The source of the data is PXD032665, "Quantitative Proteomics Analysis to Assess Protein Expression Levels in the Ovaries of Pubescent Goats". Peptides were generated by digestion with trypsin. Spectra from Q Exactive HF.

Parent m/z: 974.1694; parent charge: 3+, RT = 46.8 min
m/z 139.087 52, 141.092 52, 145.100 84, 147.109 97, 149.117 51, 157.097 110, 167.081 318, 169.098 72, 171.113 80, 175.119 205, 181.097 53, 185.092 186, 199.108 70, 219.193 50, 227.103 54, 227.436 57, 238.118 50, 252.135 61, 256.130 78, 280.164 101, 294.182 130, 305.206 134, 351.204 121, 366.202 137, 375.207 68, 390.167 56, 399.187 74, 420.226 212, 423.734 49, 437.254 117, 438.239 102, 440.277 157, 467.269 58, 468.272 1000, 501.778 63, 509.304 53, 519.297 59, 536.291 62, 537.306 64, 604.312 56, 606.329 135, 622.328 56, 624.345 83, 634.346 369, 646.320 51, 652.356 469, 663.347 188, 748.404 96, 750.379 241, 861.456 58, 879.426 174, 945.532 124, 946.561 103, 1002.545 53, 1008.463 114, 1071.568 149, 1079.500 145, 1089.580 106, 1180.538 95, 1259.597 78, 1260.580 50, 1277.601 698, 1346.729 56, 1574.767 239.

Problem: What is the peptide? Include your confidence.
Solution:
1. [+304.2054]-YPSPPVGSVSAPSLPTAEESPEYVR (confidence 0.99)

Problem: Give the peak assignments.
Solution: 157.10 internal VG, 167.08 internal PS-H2O, 169.10 internal AP, 171.11 internal PT-CO, 175.12 y1, 181.10 internal PT-H2O, 185.09 internal PS, 199.11 internal PT, 227.10 internal PE, 238.12 internal SAP-H2O, 256.13 internal SAP, 294.18 internal PPV, 351.20 internal PPVG, 390.17 internal PEY, 399.19 internal PTAE, 420.23 y3-NH3, 437.25 y3, 440.28 a1, 468.27 b1, 537.31 internal PPVGSV, 634.35 b3-H2O, 646.32 y5-NH3, 652.36 b3, 663.35 y5, 750.38 y6, 879.43 y7, 945.53 b6, 1002.55 b7, 1008.46 y8, 1071.57 b8-H2O, 1079.50 y9, 1089.58 b8, 1180.54 y10, 1259.60 y11-H2O, 1260.58 y11-NH3, 1277.60 y11, 1346.73 b11, 1574.77 y14

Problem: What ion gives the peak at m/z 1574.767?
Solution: mz=1574.767; ion=y14; description=the last 14 residues (PSLPTAEESPEYVR), charge 1+

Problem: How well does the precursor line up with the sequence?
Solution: From the calculated m/z, 974.1676, an error of +1.9 ppm follows.

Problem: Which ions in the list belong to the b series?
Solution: b1, b3, b6, b7, b8 and b11.

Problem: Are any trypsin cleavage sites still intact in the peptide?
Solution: There are none.